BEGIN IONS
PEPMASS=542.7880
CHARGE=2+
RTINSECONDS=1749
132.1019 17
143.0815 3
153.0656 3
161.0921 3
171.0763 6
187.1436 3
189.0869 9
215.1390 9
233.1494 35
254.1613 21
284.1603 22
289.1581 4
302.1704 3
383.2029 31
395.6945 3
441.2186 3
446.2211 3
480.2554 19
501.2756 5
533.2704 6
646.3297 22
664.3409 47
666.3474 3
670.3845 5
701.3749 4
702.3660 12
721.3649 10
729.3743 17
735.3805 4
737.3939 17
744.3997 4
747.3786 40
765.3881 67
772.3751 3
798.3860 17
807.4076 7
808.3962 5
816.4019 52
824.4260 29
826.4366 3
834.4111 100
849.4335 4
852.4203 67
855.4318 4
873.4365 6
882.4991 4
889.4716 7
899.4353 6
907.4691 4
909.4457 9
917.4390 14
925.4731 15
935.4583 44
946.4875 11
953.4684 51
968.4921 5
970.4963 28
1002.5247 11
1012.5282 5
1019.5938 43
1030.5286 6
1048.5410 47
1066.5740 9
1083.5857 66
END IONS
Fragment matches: 132.1019 y1 +L, 233.1494 y2 +T, 702.3660 y7, 254.1613 b2 +RP, 383.2029 b3 +E, 480.2554 b4 +P, 289.1581 b5 2+ +P, 664.3409 b6 +S, 765.3881 b7 +T, 852.4203 b8 +S, 953.4684 b9 +T, 215.1390 y2-H2O, 302.1704 y3-H2O, 646.3297 b6-H2O, 747.3786 b7-H2O, 834.4111 b8-H2O, 935.4583 b9-H2O, 737.3939 a7, 824.4260 a8, 925.4731 a9, 161.0921 internal-ST-CO, 171.0763 internal-ST-H2O, 189.0869 internal-ST
Sequence: RPEPPSTSTL
Posterior probability: 99%
Chemical formula: C46H77N13O17
Intensity explained: 59%
Cleavages seen: 8 of 9
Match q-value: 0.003
Source protein: E3 ubiquitin-protein ligase RAD18 (RAD18, Q9NS91)
Position in protein: 187-196
Taxon: Homo sapiens
Neutral mass: 1083.561 Da

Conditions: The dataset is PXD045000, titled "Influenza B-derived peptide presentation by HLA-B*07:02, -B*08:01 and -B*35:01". organism=Homo sapiens. Enzyme field: none; sample not digested. For these measurements the instrument was Q Exactive.